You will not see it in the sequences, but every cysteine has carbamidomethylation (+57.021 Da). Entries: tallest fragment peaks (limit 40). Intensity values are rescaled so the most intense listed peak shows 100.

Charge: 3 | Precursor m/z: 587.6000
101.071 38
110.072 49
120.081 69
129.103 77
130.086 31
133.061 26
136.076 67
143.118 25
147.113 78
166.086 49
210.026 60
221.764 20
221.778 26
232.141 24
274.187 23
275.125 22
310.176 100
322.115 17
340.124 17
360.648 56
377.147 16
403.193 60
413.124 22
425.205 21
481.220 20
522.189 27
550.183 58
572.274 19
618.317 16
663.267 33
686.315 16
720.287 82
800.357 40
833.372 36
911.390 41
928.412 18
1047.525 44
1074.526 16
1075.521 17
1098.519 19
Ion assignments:
immonium Q: 101.071
immonium H: 110.072
immonium F: 120.081
y1-H2O: 129.103
y1-NH3: 130.086
immonium Y: 136.076
y1: 147.113
HH internal: 275.125
y2: 310.176
b6++: 360.648
NFD internal: 377.147
b3: 413.124
y3: 425.205
b8++: 481.220
a4: 522.189
b4: 550.183
y4: 572.274
b5: 663.267
y5: 686.315
b6: 720.287
y6: 800.357
b7: 833.372
y7-NH3: 911.390
y7: 928.412
y9: 1098.519
Call: DCHHLGIQNNFDYK [99%]
Molecular formula: C76H109N23O24S | Calculated monoisotopic mass: 1759.7737 Da | Precursor mass error: +2.6 ppm | From protein: Deoxynucleoside triphosphate triphosphohydrolase SAMHD1 (SAMHD1, Q9Y3Z3) | Position in protein: 319-332 | Taxon: Homo sapiens | Measured neutral mass: 1759.778 Da

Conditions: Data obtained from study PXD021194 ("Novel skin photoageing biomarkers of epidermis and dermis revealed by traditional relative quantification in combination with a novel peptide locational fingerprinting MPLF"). Source species: Homo sapiens. Protease: trypsin. Instrument: Q Exactive.